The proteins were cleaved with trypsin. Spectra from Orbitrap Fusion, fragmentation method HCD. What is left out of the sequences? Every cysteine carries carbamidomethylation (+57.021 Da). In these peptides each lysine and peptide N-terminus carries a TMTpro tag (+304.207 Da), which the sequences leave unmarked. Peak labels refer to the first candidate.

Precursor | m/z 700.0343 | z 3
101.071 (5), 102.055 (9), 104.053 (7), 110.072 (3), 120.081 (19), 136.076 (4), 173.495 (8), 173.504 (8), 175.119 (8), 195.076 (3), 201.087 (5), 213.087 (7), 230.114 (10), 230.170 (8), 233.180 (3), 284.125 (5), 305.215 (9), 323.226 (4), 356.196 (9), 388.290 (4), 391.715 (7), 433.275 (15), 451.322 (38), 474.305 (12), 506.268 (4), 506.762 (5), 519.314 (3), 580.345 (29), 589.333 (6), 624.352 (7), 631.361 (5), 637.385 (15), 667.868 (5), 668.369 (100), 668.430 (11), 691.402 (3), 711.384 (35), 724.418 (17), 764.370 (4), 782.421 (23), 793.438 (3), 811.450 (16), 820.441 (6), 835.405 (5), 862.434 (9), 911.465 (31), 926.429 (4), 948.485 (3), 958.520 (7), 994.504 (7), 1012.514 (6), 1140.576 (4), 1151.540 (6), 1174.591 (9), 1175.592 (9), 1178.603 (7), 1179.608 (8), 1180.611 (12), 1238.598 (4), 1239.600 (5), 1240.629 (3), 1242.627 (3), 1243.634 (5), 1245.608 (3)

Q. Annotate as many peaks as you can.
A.
imm Q 101.071
imm E 102.055
imm M 104.053
imm F 120.081
internal-AE 201.087
internal-TQ 230.114
tag ion 305.215
b1 433.275
y1 451.322
b2 580.345
y3 637.385
b3 711.384
y4 724.418
b4 782.421
y5-H2O 793.438
y5 811.450
b5 911.465
y6 958.520
b6-H2O 994.504
b6 1012.514
b7 1140.576

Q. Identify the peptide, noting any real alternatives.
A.
1. QFMAETQFSSGEK	90%

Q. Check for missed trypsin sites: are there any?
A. Missed sites: 0.